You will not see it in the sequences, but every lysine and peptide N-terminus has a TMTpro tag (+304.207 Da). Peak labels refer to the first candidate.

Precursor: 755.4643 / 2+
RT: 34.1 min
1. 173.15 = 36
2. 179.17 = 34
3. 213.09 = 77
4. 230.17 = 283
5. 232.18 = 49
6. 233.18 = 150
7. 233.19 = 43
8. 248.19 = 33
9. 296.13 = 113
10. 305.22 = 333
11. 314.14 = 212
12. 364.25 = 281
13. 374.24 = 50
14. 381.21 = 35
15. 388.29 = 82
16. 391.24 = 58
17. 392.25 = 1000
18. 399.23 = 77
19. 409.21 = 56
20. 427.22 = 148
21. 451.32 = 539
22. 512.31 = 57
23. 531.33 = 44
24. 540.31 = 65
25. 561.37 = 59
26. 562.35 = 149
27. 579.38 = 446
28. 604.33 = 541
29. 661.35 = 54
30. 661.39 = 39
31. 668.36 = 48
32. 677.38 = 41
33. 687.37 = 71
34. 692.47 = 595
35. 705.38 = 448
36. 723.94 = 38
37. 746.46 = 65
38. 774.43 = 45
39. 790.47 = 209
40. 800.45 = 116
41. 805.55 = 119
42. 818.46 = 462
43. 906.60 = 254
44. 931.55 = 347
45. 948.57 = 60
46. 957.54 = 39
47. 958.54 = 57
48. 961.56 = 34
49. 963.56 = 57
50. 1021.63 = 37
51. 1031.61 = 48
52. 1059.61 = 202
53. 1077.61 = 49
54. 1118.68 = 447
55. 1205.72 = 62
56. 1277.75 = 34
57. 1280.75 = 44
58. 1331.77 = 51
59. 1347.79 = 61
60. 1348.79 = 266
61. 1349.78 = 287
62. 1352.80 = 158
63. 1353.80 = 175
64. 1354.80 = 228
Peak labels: 451.32: y1, 579.38: y2, 692.47: y3, 805.55: y4, 906.60: y5, 1021.63: y6, 1118.68: y7, 392.25: b1, 604.33: b3, 705.38: b4, 818.46: b5, 931.55: b6, 1059.61: b7, 561.37: y2-H2O, 562.35: y2-NH3, 687.37: b4-H2O, 800.45: b5-H2O, 364.25: a1, 677.38: a4, 790.47: a5, 1031.61: a7, 746.46: precursor-H2O²⁺, 213.09: int(PD), 296.13: int(PDT-H2O), 314.14: int(PDT), 427.22: int(PDTI), 540.31: int(PDTIL), 668.36: int(PDTILQ), 305.22: whole tag
Top candidate: SPDTILQK
Assignment confidence: 0.99
Mods: only the fixed ones | Formula: C55[13C]14H118N12[15N]4O20 | Calculated mass: 1508.9059 Da | Mass error: +5.4 ppm | Explained intensity: 72% | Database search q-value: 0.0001 | From protein: Eukaryotic translation initiation factor 2 subunit 2 (Eif2s2, Q99L45) | Species: Mus musculus

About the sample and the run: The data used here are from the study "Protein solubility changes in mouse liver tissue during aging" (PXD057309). Origin (species): Mus musculus. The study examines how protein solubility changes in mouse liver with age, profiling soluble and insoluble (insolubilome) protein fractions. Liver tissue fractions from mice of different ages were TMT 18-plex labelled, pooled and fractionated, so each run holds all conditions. Sample details: run type: fraction series; material: liver; fraction: 48. Digestion: trypsin. Fragmentation was carried out by HCD, with Orbitrap Exploris 480 as the instrument.